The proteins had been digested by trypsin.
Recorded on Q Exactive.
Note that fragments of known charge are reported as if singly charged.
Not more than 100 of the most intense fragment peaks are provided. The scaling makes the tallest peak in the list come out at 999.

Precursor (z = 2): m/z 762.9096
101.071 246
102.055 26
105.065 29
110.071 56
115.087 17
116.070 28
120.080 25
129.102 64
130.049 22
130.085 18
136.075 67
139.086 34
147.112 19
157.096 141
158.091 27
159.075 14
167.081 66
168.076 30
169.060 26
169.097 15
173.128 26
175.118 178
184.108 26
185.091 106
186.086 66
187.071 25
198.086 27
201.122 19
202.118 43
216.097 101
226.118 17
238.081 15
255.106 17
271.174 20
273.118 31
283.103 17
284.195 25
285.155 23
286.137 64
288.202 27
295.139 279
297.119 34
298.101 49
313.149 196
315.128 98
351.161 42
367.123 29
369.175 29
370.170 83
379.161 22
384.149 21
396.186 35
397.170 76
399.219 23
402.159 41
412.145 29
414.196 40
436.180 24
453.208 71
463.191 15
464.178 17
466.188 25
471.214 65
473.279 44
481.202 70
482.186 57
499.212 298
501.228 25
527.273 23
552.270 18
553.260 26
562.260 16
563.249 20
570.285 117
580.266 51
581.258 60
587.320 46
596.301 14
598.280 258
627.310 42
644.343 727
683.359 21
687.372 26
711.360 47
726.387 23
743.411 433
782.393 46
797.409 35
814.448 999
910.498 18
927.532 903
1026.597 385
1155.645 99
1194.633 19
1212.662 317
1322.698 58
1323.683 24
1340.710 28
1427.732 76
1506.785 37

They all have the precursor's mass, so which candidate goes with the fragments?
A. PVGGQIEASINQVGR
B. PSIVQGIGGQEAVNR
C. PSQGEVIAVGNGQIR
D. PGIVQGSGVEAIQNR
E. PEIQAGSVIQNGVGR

The answer is PSQGEVIAVGNGQIR, option C.

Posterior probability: 0.99
Interpreted peaks: immonium Q 101.07, immonium E 102.06, a2 157.10, y1-NH3 158.09, int. GE-CO 159.08, b2-H2O 167.08, int. GE-H2O 169.06, y1 175.12, b2 185.09, int. QG 186.09, int. GE 187.07, int. SQ-H2O 198.09, int. SQ 216.10, int. SQG-H2O 255.11, y2-NH3 271.17, int. SQG 273.12, int. VIA 284.20, a3 285.16, int. GEV 286.14, y2 288.20, b3-H2O 295.14, int. QGE-H2O 297.12, b3 313.15, int. QGE 315.13, b4 370.17, y8-NH3++ 399.22, int. SQGE 402.16, int. QGEV 414.20, a5 471.21, y4 473.28, b5-H2O 481.20, b5-NH3 482.19, b5 499.21, a6 570.29, b6-H2O 580.27, b6-NH3 581.26, y5 587.32, b6 598.28, y6-NH3 627.31, y6 644.34, b7 711.36, y7-NH3 726.39, y7 743.41, b8 782.39, y8 814.45, y9-NH3 910.50, y9 927.53, y10 1026.60, y11 1155.65, y12 1212.66, y13-H2O 1322.70, y13-NH3 1323.68, y13 1340.71, y14 1427.73